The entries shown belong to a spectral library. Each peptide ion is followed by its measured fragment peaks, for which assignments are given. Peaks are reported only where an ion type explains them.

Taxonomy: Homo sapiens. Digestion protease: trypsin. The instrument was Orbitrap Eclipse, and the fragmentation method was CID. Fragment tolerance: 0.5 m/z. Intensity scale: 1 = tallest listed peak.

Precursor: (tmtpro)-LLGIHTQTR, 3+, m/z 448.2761
<pre>
312.79 ... 0.283 [y5-H2O^2]
321.73 ... 0.315 [y5^2]
404.24 ... 0.105 [y3]
418.25 ... 0.061 [b1]
419.77 ... 0.283 [b5^2]
442.37 ... 1.000 [prec-H2O^3]
470.37 ... 0.083 [b6^2]
505.26 ... 0.417 [y4]
506.31 ... 0.072 [y4 M+1]
531.39 ... 0.045 [b2]
588.45 ... 0.277 [b3]
589.42 ... 0.056 [b3 M+1]
642.34 ... 0.197 [y5]
643.34 ... 0.043 [y5 M+1]
701.47 ... 0.426 [b4]
702.47 ... 0.079 [b4 M+1]
</pre>
How sure: near certain

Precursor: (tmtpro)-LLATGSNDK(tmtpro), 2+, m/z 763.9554
<pre>
418.29 ... 0.864 [b1]
451.30 ... 0.960 [y1]
531.43 ... 0.581 [b2]
602.46 ... 0.691 [b3]
703.48 ... 0.473 [b4]
754.79 ... 0.616 [prec-H2O^2]
824.44 ... 0.607 [y5]
925.56 ... 0.699 [y6]
996.55 ... 0.719 [y7]
1076.63 ... 1.000 [b8]
1109.62 ... 0.882 [y8]
</pre>
How sure: near certain

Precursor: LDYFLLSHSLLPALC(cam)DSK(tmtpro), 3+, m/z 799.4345
<pre>
451.33 ... 0.099 [y1]
463.85 ... 0.029 [y5^2]
538.48 ... 0.122 [y2]
539.49 ... 0.045 [y2 M+1]
547.93 ... 1.000 [y7^2]
604.52 ... 0.117 [y8^2]
653.36 ... 0.111 [y3]
654.43 ... 0.026 [y3 M+1]
704.48 ... 0.081 [y10^2]
727.04 ... 0.032 [b13-H2O^2]
736.16 ... 0.103 [b13^2]
813.43 ... 0.120 [y4]
814.45 ... 0.038 [y4 M+1]
926.49 ... 0.033 [y5]
973.72 ... 0.071 [b17^2]
1094.56 ... 0.039 [y7]
1302.75 ... 0.395 [b11]
1303.71 ... 0.261 [b11 M+1]
</pre>
How sure: near certain